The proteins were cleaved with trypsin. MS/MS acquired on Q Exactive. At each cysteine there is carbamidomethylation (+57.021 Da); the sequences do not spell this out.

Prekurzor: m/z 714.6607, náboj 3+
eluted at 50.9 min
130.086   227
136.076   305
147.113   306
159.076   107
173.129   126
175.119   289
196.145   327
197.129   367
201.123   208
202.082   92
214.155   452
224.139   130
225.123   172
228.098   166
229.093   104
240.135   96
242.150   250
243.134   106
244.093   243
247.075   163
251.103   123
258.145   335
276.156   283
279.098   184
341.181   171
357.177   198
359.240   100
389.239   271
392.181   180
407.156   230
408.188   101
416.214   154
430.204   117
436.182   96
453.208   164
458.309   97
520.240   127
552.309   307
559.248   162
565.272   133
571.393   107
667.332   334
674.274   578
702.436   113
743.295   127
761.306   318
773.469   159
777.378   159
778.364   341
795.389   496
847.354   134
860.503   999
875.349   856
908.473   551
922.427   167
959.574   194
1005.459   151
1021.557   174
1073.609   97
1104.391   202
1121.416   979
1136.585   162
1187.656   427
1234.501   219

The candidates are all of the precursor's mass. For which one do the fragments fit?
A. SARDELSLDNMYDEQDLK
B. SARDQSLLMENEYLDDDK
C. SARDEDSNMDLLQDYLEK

(C)

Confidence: 99%
Marked peaks: 130.086 y1-NH3 | 136.076 imm. Y | 147.113 y1 | 159.076 b2 | 202.082 int(SN) | 214.155 int(LQ-CO) | 225.123 int(LE-H2O) | 242.150 int(LQ) | 243.134 int(LE) | 244.093 int(QD) | 247.075 int(MD) | 251.103 int(DY-CO) | 258.145 y2-H2O | 276.156 y2 | 279.098 int(DY) | 357.177 int(LQD) | 389.239 y3 | 392.181 int(DYL) | 407.156 int(QDY) | 430.204 b4 | 520.240 int(LQDY) | 559.248 b5 | 667.332 y5 | 674.274 b6 | 743.295 b7-H2O | 761.306 b7 | 777.378 y6-H2O | 778.364 y6-NH3 | 795.389 y6 | 847.354 a8 | 875.349 b8 | 908.473 y7 | 1021.557 y8 | 1104.391 b10-NH3 | 1121.416 b10 | 1136.585 y9 | 1234.501 b11